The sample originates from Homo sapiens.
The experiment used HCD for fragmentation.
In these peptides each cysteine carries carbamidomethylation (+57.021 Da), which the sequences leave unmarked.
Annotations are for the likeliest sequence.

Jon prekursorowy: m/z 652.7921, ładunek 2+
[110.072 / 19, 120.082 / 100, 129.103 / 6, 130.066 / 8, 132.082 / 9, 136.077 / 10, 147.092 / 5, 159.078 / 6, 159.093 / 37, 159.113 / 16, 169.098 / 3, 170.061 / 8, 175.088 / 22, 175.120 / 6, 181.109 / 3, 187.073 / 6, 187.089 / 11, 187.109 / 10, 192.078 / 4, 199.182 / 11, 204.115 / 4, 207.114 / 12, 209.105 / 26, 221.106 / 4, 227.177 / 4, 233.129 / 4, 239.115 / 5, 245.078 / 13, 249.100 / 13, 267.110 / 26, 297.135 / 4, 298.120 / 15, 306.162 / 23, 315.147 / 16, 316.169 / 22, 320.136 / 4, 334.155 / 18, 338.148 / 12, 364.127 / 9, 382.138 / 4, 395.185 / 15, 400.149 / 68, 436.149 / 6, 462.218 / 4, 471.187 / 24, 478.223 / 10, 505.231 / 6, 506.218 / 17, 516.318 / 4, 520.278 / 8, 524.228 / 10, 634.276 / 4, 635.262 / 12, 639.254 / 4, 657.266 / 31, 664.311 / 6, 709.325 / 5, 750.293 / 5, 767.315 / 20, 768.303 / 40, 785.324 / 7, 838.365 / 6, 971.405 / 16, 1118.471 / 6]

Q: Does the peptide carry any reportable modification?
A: Negative.

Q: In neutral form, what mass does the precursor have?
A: In daltons, 1303.570, from (m/z − 1.00728) × 2.

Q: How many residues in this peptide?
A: The peptide has 10 residues.

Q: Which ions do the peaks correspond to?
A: 110.07: imm. H, 120.08: imm. F, 159.09: imm. W, 159.11: a2, 169.10: b2-H2O, 181.11: AH-CO internal, 187.11: b2, 209.11: AH internal, 239.12: HE-CO internal, 245.08: y2-H2O, 249.10: HE-H2O internal, 267.11: HE internal, 306.16: FW-CO internal, 315.15: WQ internal, 316.17: b3-H2O, 320.14: y5-H2O 2+, 334.16: FW internal, 338.15: AHE internal, 382.14: y3-H2O, 395.19: WAH internal, 400.15: y3, 462.22: FWQ internal, 471.19: y4, 524.23: WAHE internal, 639.25: y5-H2O, 657.27: y5, 767.32: y6-H2O, 768.30: y6-NH3, 785.32: y6, 971.41: y7, 1118.47: y8

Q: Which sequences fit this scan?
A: VSFWQWAHED (99%)

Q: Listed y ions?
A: y3, y4, y5, y6, y7 and y8.

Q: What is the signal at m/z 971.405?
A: Peak at m/z 971.405, assigned y7: the last 7 residues (WQWAHED), charge 1+.